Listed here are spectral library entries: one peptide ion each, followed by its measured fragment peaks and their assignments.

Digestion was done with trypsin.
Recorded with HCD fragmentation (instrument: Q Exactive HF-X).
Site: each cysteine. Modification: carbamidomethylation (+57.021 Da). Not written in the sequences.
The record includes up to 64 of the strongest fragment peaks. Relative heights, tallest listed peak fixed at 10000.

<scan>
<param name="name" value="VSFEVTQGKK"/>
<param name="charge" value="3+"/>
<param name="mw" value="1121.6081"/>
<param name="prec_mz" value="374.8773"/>
<masses>84.05 84.08 86.10 101.07 102.06 103.02 110.07 120.08 123.12 129.10 130.09 134.99 140.14 144.05 147.11 157.13 159.11 162.09 166.16 173.13 175.12 177.00 184.17 185.13 186.12 187.11 187.14 194.03 201.12 207.11 225.17 230.11 234.18 235.11 249.12 274.19 277.12 284.19 287.01 289.01 314.05 325.72 332.23 334.73 357.07 357.21 359.07 364.15 386.22 460.29 468.76 486.27 500.28 512.28 536.27 550.27 561.34 564.28 585.38 610.41 635.32 660.40 771.43 789.45</masses>
<heights>912 3551 4772 658 946 654 1790 9045 1931 5301 3562 1400 569 1032 3000 1049 2862 669 564 2410 3490 1177 695 651 861 1376 1767 734 1473 10000 976 700 559 2886 2129 1005 2100 985 1088 828 833 1571 1168 2142 3185 1786 2120 1256 948 608 821 833 625 804 723 1065 3202 846 2610 675 1043 3259 608 3126</heights>
<annotation>"imm(E-H2O)" "imm(K-NH3)" "" "imm(Q)" "imm(E)" "" "" "imm(F)" "" "y1-H2O" "y1-NH3" "" "" "" "y1" "" "a2" "" "" "" "" "" "" "" "" "b2" "" "" "" "" "" "" "" "" "" "" "" "" "" "" "" "" "y3" "" "" "" "" "int SFE" "y7-H2O++" "y4" "y8++" "" "" "y9++" "" "" "y5" "" "" "" "" "y6" "y7-H2O" "y7"</annotation>
</scan>
Certainty: 0.99